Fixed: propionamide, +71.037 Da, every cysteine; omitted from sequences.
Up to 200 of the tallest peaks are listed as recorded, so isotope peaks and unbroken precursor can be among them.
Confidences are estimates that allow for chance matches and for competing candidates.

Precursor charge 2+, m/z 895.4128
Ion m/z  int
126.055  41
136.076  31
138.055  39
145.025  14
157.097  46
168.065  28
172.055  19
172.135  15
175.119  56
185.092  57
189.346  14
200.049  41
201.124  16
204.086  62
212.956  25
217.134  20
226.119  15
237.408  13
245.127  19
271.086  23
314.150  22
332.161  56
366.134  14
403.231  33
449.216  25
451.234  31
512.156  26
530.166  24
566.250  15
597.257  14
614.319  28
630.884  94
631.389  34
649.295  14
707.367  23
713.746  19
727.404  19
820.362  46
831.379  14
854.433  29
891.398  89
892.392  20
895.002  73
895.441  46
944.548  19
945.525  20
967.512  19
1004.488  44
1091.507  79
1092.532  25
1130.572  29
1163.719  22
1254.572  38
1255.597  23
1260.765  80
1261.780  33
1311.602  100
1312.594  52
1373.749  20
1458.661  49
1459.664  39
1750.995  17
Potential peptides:
* SPFFGYSIAGNMDLDR	0.99
Modified residues: none
Formula: C80H116N20O25S
Monoisotopic mass: 1788.8141 Da
Backbone bonds with an ion: 11 of 15
Protein's organism: Bos taurus
Observed mass: 1788.811 Da
Fragment annotation:
1311.60	y12
891.40	y8
1091.51	y10
185.09	b2
175.12	y1
332.16	b3
1312.59	y12+i
1458.66	y13
157.10	a2
820.36	y7
1004.49	y9
1459.66	y13+i
1254.57	y11
403.23	y3
136.08	immonium Y
449.22	int PFFG
314.15	b3-H2O
217.13	int PF-CO
245.13	int PF
201.12	int SI
649.30	y5

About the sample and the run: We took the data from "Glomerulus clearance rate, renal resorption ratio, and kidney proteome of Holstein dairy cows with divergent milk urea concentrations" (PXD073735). This sample is of Bos taurus origin. enzyme=trypsin. Acquisition was done on Q Exactive HF.